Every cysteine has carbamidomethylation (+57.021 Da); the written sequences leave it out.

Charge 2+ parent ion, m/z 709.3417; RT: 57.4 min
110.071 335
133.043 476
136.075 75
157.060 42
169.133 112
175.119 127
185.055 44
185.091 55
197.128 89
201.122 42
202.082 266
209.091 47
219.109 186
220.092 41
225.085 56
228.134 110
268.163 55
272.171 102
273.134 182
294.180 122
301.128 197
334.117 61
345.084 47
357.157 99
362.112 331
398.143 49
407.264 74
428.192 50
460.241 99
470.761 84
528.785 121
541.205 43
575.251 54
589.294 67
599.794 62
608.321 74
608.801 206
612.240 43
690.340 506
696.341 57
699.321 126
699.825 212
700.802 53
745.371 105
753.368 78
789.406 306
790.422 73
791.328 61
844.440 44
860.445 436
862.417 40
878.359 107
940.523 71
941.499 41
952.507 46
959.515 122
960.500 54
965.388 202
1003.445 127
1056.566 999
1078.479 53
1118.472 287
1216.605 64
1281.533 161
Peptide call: SNCPVAVTESTPR
Estimated probability: 0.99
Modified residues: only the fixed ones
Calculated mass: 1416.6667 Da
Bond coverage: 9 of 12
Taxon: Homo sapiens
Matched peaks: {"y1+ +R": 175.119, "y2+ +P": 272.171, "y5+ +EST": 589.294, "y6+ +T": 690.340, "y7+ +V": 789.406, "y8+ +A": 860.445, "y9+ +V": 959.515, "y10+ +P": 1056.566, "y10++": 528.785, "y11+ +C": 1216.605, "y11++": 608.801, "b2+ +SN": 202.082, "b3+ +C": 362.112, "y9-H2O+": 941.499, "y11-H2O++": 599.794, "b2-NH3+": 185.055, "b3-NH3+": 345.084, "b5-NH3+": 541.205, "b6-NH3+": 612.240, "a3+": 334.117, "PV-CO internal": 169.133, "PV internal": 197.128, "VT internal": 201.122, "PVA internal": 268.163, "CPV internal": 357.157, "CPVA internal": 428.192, "immonium C(cam)": 133.043}

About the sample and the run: The sample was sourced from Homo sapiens. Sample details: material: colorectal tissue, microdissected cells (FFPE); clinical group: normal mucosa. These are HCD spectra.